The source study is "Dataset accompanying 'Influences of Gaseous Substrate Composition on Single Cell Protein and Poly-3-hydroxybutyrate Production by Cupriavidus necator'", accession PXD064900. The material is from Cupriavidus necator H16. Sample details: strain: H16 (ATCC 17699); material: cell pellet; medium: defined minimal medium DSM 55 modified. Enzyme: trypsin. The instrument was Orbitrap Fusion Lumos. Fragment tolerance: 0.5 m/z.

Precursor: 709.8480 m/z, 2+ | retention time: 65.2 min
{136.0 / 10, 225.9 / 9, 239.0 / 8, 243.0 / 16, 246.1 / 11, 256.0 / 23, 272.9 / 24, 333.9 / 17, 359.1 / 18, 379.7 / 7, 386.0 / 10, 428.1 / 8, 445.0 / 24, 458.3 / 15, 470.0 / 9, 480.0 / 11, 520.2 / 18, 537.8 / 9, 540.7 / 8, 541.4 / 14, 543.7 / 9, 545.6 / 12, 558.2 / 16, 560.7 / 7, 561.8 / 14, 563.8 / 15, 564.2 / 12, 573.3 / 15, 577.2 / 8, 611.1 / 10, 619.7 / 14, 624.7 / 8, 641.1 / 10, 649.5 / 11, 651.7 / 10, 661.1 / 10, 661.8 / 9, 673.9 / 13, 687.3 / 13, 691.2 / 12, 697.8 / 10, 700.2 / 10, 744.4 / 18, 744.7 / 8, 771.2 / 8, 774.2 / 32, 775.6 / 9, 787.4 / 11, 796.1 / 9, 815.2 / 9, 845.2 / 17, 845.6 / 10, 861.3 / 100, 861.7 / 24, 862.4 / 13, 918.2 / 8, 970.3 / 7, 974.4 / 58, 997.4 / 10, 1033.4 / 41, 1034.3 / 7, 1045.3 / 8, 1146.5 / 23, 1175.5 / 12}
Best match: SDNQLSSNDVLAR (99%)
PTMs: none | Precursor mass error: +1.2 ppm | Explained intensity: 32% | Backbone bonds with an ion: 8 of 12 | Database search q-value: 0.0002 | Source protein: Phosphoribosyl-ATP pyrophosphatase (hisE, Q0K695) | Protein positions: 2-14 | Species: Cupriavidus necator | Neutral mass: 1417.681 Da
Ions assigned:
ion	m/z
y2	246.1
y3	359.1
b4-NH3	428.1
b4	445.0
y4	458.3
b5	558.2
y5	573.3
y6	687.3
y7	774.2
y8	861.3
y9	974.4